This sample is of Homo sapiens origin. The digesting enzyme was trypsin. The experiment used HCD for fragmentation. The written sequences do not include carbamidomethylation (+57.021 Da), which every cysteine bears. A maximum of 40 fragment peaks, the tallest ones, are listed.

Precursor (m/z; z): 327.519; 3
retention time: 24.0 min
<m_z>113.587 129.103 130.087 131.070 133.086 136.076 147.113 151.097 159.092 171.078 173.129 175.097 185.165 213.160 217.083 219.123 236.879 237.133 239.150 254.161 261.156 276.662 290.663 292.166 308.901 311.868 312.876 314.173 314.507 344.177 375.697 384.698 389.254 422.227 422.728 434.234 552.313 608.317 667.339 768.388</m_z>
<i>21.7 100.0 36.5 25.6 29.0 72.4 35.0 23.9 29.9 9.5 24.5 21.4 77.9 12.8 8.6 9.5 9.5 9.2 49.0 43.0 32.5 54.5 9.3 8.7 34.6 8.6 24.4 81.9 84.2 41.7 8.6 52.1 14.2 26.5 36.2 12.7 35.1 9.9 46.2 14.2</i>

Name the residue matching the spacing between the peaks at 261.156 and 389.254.
The separation is 128.098, consistent with lysine (K) at residue mass 128.095.

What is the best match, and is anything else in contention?
LVTDYKNK (very high, 99%)

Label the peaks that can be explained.
| m/z | ion |
|---|---|
| 129.103 | y1-H2O |
| 130.087 | y1-NH3 |
| 136.076 | imm Y |
| 147.113 | y1 |
| 185.165 | a2 |
| 213.160 | b2 |
| 261.156 | y2 |
| 276.662 | y4^2 |
| 375.697 | y6-H2O^2 |
| 384.698 | y6^2 |
| 389.254 | y3 |
| 434.234 | y7^2 |
| 552.313 | y4 |
| 667.339 | y5 |
| 768.388 | y6 |

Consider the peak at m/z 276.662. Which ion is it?
The ion y4^2 accounts for m/z 276.662: the last 4 residues (YKNK), charge 2+.

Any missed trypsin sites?
1 (after K6).

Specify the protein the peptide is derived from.
All-trans-retinol dehydrogenase [NAD(+)] ADH4 (ADH4, P08319), residues 337 to 344.